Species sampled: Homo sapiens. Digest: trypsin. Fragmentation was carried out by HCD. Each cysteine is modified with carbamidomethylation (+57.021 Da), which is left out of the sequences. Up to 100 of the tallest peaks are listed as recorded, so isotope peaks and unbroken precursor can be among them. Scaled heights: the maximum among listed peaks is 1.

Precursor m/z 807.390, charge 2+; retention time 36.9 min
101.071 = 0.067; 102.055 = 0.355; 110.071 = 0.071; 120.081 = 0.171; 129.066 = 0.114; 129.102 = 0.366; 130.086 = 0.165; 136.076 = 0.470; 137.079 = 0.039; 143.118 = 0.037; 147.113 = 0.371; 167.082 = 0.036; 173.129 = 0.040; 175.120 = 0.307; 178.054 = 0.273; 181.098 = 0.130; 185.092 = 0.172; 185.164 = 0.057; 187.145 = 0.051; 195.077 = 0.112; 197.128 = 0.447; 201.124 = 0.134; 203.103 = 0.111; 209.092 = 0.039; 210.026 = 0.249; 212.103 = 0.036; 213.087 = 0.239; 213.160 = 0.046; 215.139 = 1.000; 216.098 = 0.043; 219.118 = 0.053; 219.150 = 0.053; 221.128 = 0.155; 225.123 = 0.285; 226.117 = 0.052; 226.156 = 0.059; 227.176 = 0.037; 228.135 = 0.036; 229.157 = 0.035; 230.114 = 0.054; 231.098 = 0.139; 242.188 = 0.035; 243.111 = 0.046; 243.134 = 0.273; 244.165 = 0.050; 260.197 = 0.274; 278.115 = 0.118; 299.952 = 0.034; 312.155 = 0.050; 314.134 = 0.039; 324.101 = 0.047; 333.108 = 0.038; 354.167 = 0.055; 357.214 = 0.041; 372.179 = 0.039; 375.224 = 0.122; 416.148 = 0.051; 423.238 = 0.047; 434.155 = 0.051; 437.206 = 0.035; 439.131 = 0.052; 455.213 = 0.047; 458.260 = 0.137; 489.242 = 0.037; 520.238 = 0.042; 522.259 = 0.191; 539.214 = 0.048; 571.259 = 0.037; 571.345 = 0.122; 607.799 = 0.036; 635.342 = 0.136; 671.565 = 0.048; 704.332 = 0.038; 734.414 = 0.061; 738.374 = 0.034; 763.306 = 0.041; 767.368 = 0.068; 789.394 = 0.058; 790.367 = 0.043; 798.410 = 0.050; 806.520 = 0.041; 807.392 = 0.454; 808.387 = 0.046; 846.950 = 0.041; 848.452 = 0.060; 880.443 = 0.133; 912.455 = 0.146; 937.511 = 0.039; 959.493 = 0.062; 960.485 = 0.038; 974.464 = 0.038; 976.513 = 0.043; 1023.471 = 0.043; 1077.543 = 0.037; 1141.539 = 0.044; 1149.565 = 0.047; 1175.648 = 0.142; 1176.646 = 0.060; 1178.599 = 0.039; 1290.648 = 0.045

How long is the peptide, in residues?
The peptide is 13 residues long.

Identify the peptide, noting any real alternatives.
EIETTQNYLM[Oxidation]DIK 0.99

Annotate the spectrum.
immonium Q 101.07
a1 102.06
y1-H2O 129.10
y1-NH3 130.09
immonium Y 136.08
immonium Y isotope 137.08
y1 147.11
a2 215.14
b2-H2O 225.12
y2-H2O 242.19
b2 243.13
y2 260.20
b3-H2O 354.17
y3-H2O 357.21
b3 372.18
y3 375.22
b4-H2O 455.21
y4-CH4SO 458.26
y4 522.26
internal-YLM[Oxidation]D 539.21
y5-CH4SO 571.35
y5 635.34
y6-CH4SO 734.41
y6 798.41
precursor++ 807.39
y7-CH4SO 848.45
y7 912.46
y8-CH4SO 976.51
y8-NH3 1023.47
y9 1141.54
y10-CH4SO 1178.60

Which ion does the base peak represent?
Peak m/z 215.139 -> a2: the first 2 residues (EI), charge 1+, minus CO.

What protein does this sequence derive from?
Sperm-associated antigen 17 (SPAG17, Q6Q759), residues 1892 to 1904.